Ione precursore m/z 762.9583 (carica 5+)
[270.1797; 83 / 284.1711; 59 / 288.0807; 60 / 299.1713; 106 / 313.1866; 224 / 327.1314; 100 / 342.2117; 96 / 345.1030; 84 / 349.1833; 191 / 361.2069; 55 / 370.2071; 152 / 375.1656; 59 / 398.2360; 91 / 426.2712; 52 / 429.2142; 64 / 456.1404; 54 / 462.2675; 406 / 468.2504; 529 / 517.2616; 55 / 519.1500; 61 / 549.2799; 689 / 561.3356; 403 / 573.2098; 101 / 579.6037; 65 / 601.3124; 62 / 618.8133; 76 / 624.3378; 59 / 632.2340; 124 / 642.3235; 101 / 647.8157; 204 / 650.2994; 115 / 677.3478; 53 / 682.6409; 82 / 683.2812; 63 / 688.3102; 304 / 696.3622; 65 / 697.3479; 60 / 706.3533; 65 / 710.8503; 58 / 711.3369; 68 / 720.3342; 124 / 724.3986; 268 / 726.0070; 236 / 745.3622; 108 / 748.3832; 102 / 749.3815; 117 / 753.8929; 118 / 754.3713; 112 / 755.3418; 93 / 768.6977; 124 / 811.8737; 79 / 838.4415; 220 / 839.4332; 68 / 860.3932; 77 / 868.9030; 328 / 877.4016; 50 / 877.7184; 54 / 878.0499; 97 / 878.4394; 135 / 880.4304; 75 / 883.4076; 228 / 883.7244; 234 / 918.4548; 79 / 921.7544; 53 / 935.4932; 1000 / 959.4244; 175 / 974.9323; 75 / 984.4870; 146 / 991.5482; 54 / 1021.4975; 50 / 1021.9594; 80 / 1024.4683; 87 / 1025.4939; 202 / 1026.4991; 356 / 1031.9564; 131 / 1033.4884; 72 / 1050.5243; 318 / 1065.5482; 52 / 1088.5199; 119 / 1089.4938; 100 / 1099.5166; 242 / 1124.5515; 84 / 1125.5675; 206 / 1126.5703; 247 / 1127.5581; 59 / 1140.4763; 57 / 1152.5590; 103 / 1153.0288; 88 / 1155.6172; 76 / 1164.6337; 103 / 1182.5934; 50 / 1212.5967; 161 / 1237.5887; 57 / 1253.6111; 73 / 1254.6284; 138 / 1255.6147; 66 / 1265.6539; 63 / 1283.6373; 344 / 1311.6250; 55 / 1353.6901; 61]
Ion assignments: {"int. GDD": 288.0807, "int. LQG": 299.1713, "int. KPS": 313.1866, "int. NPD": 327.1314, "int. GGDD": 345.1030, "y3": 349.1833, "int. PNY": 375.1656, "y4": 462.2675, "y8 2+": 468.2504, "y5": 561.3356, "b15 3+": 579.6037, "b17 3+": 650.2994, "b18 3+": 688.3102, "b6": 697.3479, "y6": 724.3986, "b19 3+": 726.0070, "y14-H2O 2+": 745.3622, "b13 2+": 755.3418, "b20 3+": 768.6977, "b14 2+": 811.8737, "y7": 838.4415, "b15-NH3 2+": 860.3932, "b15 2+": 868.9030, "y8-NH3": 918.4548, "y8": 935.4932, "b26 3+": 959.4244, "b17 2+": 974.9323, "b18 2+": 1031.9564, "y9-NH3": 1033.4884, "y9": 1050.5243, "b19 2+": 1088.5199}
Call: [Carbamidomethyl]-HGGYKPSDEHKTDLNPDNLQGGDDLDPNYVLSSR
Reliability: outside chance
Not ruled out: H[Carbamidomethyl]GGYKPSDEHKTDLNPDNLQGGDDLDPNYVLSSR - outside chance; HGGYKPSDEH[Carbamidomethyl]KTDLNPDNLQGGDDLDPNYVLSSR - outside chance
The doubt is over which residue is modified.
Measured neutral mass: 3809.755 Da

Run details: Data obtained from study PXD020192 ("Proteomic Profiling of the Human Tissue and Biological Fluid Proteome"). Source species: Homo sapiens. Experimental condition: material: frontal cortex; clinical group: normal. The proteins underwent trypsin digestion. Data were collected with HCD fragmentation on Q Exactive HF.